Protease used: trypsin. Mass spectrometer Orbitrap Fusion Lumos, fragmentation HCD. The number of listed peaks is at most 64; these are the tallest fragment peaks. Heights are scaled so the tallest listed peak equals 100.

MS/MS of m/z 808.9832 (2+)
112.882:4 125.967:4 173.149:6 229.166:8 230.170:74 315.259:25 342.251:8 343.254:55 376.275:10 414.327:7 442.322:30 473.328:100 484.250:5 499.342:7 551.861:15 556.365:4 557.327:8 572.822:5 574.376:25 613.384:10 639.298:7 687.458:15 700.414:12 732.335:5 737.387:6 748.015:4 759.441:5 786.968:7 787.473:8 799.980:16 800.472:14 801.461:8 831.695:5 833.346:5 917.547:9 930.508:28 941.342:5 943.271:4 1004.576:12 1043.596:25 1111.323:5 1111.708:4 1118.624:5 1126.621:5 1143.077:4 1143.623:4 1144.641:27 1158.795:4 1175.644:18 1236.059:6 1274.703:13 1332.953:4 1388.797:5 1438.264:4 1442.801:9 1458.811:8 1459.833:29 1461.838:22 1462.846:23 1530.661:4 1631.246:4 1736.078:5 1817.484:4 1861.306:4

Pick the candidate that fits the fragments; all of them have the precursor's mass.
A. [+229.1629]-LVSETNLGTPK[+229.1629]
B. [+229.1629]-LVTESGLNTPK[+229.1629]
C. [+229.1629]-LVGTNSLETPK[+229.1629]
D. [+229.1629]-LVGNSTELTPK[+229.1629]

Pick D, [+229.1629]-LVGNSTELTPK[+229.1629].

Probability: 0.99
Matched peaks: 376.275: y1 +K[+229.1629]; 473.328: y2 +P; 574.376: y3 +T; 687.458: y4 +L; 917.547: y6 +TE; 1004.576: y7 +S; 1118.624: y8 +N; 1175.644: y9 +G; 1274.703: y10 +V; 343.254: b1 +[+229.1629]-L; 442.322: b2 +V; 499.342: b3 +G; 613.384: b4 +N; 700.414: b5 +S; 801.461: b6 +T; 930.508: b7 +E; 1043.596: b8 +L; 1144.641: b9 +T; 556.365: y3-18; 1126.621: b9-18; 315.259: a1; 414.327: a2; 799.980: precursor-18(2+); 800.472: precursor-17(2+); 230.170: intact tag